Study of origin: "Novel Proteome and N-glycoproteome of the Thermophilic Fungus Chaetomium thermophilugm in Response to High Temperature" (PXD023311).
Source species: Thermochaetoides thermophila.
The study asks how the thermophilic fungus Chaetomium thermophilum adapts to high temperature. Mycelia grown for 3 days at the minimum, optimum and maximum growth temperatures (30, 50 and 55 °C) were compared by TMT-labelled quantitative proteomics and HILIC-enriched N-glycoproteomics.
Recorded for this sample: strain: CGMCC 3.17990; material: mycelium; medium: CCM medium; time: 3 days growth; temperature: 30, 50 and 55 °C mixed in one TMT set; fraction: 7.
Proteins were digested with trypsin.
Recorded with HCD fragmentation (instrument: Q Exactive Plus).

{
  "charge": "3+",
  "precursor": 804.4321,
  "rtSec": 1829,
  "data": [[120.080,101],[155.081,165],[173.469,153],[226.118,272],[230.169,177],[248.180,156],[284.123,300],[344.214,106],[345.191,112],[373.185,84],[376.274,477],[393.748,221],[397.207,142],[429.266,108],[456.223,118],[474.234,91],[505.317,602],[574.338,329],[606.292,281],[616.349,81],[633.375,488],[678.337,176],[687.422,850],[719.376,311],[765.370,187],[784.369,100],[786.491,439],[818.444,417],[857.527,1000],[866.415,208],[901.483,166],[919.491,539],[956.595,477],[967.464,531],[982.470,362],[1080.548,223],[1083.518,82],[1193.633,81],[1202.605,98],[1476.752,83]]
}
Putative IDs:
* [TMT6plex]-GTSVLVAVPGAFTPTC[Trioxidation]QEK[TMT6plex] (highly likely, 90%)
Modifications: a TMT 6/10/11-plex tag on the N-terminus, trioxidation on C16 and a TMT 6/10/11-plex tag on K19
Formula: C100[13C]8H177N23[15N]2O34S
Precursor mass error: -3.1 ppm
Cleavages seen: 11 of 18
Protein match: Peroxiredoxin AHP1 (AHP1, G0S1P8)
Protein positions: 45-63
Taxon: Chaetomium thermophilum
Measured neutral mass: 2410.274 Da
Stretches of unproven order: G1-V4, P9-F12, P14-T15
Peak assignments:
376.274 y1+
505.317 y2+
633.375 y3+
784.369 y4+
982.470 y6+
1083.518 y7+
574.338 b4+
687.422 b5+
786.491 b6+
857.527 b7+
956.595 b8+
616.349 y3-NH3+
155.081 int PG
226.118 int PGA
373.185 int PGAF
474.234 int PGAFT
120.080 imm. F
230.169 tag ion